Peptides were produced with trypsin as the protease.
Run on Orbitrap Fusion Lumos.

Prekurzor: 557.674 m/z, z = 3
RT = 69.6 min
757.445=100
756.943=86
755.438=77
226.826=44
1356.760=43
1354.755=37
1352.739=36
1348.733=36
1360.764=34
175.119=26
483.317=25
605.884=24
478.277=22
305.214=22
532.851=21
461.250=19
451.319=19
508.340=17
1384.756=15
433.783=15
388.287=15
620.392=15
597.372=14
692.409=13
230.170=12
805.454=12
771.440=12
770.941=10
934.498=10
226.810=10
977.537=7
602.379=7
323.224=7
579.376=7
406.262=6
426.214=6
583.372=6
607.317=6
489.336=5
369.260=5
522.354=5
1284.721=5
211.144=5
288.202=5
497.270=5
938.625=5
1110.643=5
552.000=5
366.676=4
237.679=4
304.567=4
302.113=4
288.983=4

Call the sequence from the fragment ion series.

The neutral mass is 1670.000 Da for the 3+ precursor at m/z 557.674.

y ions, from the C-terminus, starting at water plus a proton (19.018):
y1 175.119: +156.101 = R
y2 288.202: +113.083 = L/I
y3 478.277: +190.075 = W(+3.99)
y4 607.317: +129.040 = E
y6 805.454: +198.137 = maybe V + V
y7 934.498: +129.044 = E
From the last y ion up to MH+: 736.51 = K(+304.21) with the terminal +304.21

What the steps support is (tmtpro)-K(tmtpro)E(198.137 Da)EW(kyn)LR; they leave the rest open. I and L are not distinguished.

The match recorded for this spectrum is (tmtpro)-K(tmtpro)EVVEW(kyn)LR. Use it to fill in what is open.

198.137 = VV (calculated 198.137)
The whole peptide comes to 1670.001 Da, against 1670.000 measured.

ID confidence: high, 90%
Marked peaks: 175.12 y_1; 288.20 y_2; 478.28 y_3; 607.32 y_4; 805.45 y_6; 934.50 y_7; 369.26 b_1²⁺; 433.78 b_2²⁺; 483.32 b_3²⁺; 532.85 b_4²⁺; 597.37 b_5²⁺; 692.41 b_6²⁺; 461.25 y_3-NH3; 552.00 precursor-NH3³⁺; 305.21 intact tag